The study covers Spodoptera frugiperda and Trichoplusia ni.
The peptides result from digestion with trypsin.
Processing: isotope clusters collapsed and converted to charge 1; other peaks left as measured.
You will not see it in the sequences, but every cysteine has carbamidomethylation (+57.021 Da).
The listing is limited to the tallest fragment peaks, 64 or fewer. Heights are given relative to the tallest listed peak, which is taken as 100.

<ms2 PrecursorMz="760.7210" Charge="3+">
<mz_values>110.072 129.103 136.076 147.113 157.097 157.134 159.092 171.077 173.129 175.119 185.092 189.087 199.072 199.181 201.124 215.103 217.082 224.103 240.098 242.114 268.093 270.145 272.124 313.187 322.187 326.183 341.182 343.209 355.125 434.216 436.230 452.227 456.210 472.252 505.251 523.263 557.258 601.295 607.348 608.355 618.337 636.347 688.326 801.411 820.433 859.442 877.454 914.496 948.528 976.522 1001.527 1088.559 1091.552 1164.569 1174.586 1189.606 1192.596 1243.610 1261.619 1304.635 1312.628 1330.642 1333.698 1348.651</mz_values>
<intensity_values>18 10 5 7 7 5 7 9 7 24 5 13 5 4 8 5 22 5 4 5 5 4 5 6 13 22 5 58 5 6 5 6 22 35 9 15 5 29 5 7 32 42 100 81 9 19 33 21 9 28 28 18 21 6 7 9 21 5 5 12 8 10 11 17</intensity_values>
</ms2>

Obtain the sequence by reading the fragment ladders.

The uncharged mass of the precursor at m/z 760.7210 (3+) is 2279.141 Da.

The y ladder begins at 19.018 (water plus a proton) and is read from the C-terminus:
y1 175.119: +156.101 = R
y3 343.209: +168.090 = possibly A + P (order not shown)
y4 472.252: +129.043 = E
y5 601.295: +129.043 = E
y6 688.326: +87.031 = S
y7 801.411: +113.085 = L/I
y8 914.496: +113.085 = L/I
y9 1001.527: +87.031 = S
y10 1088.559: +87.032 = S
y11 1189.606: +101.047 = T
y12 1304.635: +115.029 = D
What remains between the final y ion and the whole peptide (MH+)? 975.51 = a gap of unknown composition

Beginning at a proton (1.007), read the b ions from the N-terminus:
b? 322.187: +321.180 = a gap of unknown composition
b? 436.230: +114.043 = a mass that would fit N, or G + G
b? 523.263: +87.033 = S
b? 636.347: +113.084 = L/I
b? 820.433: +184.086 = possibly P + S (order not shown)
b? 877.454: +57.021 = G
b? 976.522: +99.068 = V
b? 1091.552: +115.030 = D
b? 1192.596: +101.044 = T

Partial sequence: (321.180 Da)(114.043 Da)SL(184.086 Da)GVDTSSLLSEE(168.090 Da)R. Leu and Ile weigh the same, so both are written L.

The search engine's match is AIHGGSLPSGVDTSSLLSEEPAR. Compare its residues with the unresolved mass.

AIH weighs 321.180, for the gap of 321.180.
GG weighs 114.043, for the gap of 114.043.
PS weighs 184.085, for the gap of 184.086.
PA weighs 168.090, for the gap of 168.090.
Total: 2279.139 Da calculated, 2279.141 Da from the precursor.

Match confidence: 0.99
Assignments: y1 = 175.12 | y3 = 343.21 | y4 = 472.25 | y5 = 601.30 | y6 = 688.33 | y7 = 801.41 | y8 = 914.50 | y9 = 1001.53 | y10 = 1088.56 | y11 = 1189.61 | y12 = 1304.64 | b3 = 322.19 | b5 = 436.23 | b6 = 523.26 | b7 = 636.35 | b9 = 820.43 | b10 = 877.45 | b11 = 976.52 | b12 = 1091.55 | b13 = 1192.60 | y3-NH3 = 326.18 | b6-H2O = 505.25 | b7-H2O = 618.34 | b10-H2O = 859.44 | b13-H2O = 1174.59 | b14-H2O = 1261.62 | b15-H2O = 1348.65 | a2 = 157.13 | a7 = 608.36 | a11 = 948.53 | internal-GV-CO = 129.10 | internal-GV = 157.10 | internal-TS-H2O = 171.08 | internal-SL-CO = 173.13 | internal-PS = 185.09 | internal-TS = 189.09 | internal-DT-H2O = 199.07 | internal-SL = 201.12 | internal-VD = 215.10 | internal-DT = 217.08 | internal-PSG-H2O = 224.10 | internal-PSG = 242.11 | internal-GVD = 272.12 | internal-PSGV = 341.18 | internal-PSGVD = 456.21 | internal-PSGVDT = 557.26 | Imm-H = 110.07